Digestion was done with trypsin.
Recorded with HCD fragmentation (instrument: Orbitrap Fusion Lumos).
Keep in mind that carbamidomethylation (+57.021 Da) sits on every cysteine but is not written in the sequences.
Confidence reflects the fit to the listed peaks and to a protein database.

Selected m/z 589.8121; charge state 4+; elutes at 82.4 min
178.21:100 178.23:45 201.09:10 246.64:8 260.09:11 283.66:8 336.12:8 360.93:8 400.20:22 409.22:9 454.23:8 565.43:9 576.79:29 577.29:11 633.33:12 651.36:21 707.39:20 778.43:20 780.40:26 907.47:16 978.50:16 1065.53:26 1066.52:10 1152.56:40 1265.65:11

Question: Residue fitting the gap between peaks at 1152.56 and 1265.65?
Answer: The interval measures 113.09 and matches leucine or isoleucine (L/I), residue mass 113.08.

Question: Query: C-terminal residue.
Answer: R, that is, arginine.

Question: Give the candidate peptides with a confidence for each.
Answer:
  ERNPPLAEALLSGDLEK(gg)FSR [0.99]

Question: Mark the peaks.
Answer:
409.22	y3
651.36	y4
780.40	y5
1065.53	y8
1152.56	y9
576.79	y9++
1265.65	y10
633.33	y10++
400.20	b3
707.39	b6
778.43	b7
907.47	b8
454.23	b8++
978.50	b9
201.09	internal AE
260.09	internal SGD

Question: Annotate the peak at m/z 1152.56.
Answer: The signal at m/z 1152.56 is annotated y9: the last 9 residues (SGDLEKFSR), charge 1+.

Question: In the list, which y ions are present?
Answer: y3, y4, y5, y8, y9 and y10.

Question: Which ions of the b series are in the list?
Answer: b3, b6, b7, b8 and b9.